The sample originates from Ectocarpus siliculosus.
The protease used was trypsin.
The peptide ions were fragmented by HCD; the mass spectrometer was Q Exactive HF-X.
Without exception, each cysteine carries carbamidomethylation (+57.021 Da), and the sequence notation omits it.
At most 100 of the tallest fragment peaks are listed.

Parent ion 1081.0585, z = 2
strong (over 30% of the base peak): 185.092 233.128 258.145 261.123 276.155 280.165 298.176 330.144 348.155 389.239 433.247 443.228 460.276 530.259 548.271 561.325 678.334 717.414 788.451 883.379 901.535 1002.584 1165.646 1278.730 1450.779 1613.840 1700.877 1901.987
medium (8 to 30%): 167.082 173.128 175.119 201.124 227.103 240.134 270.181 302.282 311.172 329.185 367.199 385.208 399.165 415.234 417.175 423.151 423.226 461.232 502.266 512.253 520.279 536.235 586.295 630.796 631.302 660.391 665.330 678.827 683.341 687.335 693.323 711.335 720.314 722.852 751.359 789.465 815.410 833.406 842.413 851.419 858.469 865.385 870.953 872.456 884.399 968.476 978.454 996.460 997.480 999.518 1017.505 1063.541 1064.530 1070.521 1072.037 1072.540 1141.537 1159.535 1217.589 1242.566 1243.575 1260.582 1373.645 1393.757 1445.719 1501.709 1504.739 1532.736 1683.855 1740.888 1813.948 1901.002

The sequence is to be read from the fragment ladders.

The precursor's neutral mass is 2160.102 Da, given m/z 1081.0585 and charge 2+.

With water plus a proton (19.018) as the starting point, the y ladder from the C-terminus reads:
y2 276.155: +257.137 = possibly E + K, or R + T (order not shown)
y3 389.239: +113.084 = L/I
y4 460.276: +71.037 = A
y5 561.325: +101.049 = T
y6 660.391: +99.066 = V
y7 717.414: +57.023 = G
y8 788.451: +71.037 = A
y9 901.535: +113.084 = L/I
y10 1002.584: +101.049 = T
y11 1165.646: +163.062 = Y
y12 1278.730: +113.084 = L/I
y13 1393.757: +115.027 = D
y14 1450.779: +57.022 = G
y15 1613.840: +163.061 = Y
y16 1700.877: +87.037 = S
y17 1813.948: +113.071 = L/I
From: last y ion; to: whole peptide (MH+); difference: 347.16 = an unread stretch

Starting from a proton (1.007), the b series reads from the N-terminus:
b2 261.123: +260.116 = possibly L/I + M(+15.99), or P + Y (order not shown)
b3 348.155: +87.032 = S
b5 548.271: +200.116 = possibly L/I + S, or T + V (order not shown)
b6 711.335: +163.064 = Y
b8 883.379: +172.044 = possibly D + G (order not shown)
b9 996.460: +113.081 = L/I
b10 1159.535: +163.075 = Y
b11 1260.582: +101.047 = T
b ion 1501.709: +241.127 = possibly L/I + Q (order not shown)

Putting the steps together: [260.116]SLSYGDLYTLAGVTAL[257.137]. This is not a full sequence. L is written for L/I.

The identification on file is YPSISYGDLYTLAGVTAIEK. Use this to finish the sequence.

YP weighs 260.116, for the gap of 260.116.
EK weighs 257.138, for the gap of 257.137.
Its calculated mass is 2160.099 Da, and the precursor gives 2160.102.

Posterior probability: 99%
Identified fragments:
276.155: y2+
389.239: y3+
460.276: y4+
561.325: y5+
660.391: y6+
717.414: y7+
788.451: y8+
901.535: y9+
1002.584: y10+
1165.646: y11+
1278.730: y12+
1393.757: y13+
1450.779: y14+
1613.840: y15+
1700.877: y16+
1813.948: y17+
1901.002: y18+
999.518: y19++
261.123: b2+
348.155: b3+
548.271: b5+
711.335: b6+
883.379: b8+
996.460: b9+
1159.535: b10+
1260.582: b11+
1501.709: b14+
258.145: y2-H2O+
330.144: b3-H2O+
443.228: b4-H2O+
530.259: b5-H2O+
693.323: b6-H2O+
978.454: b9-H2O+
1242.566: b11-H2O+
233.128: a2+
520.279: a5+
683.341: a6+
968.476: a9+
1072.540: precursor-NH3++
167.082: PS-H2O internal
173.128: SI-CO internal
185.092: PS internal
201.124: SI internal
280.165: PSI-H2O internal
298.176: PSI internal
329.185: AGVT internal
385.208: PSIS internal
423.151: SYGD internal
1243.575: b11-H2O+ iso1
Another precursor seems to contribute: MLVGMVDTVFADVAQPDQAR/2 at m/z 1082.03, with y1+ 175.119, y5+ 586.295, y10+ 1070.521, y11+ 1217.589, y14+ 1532.736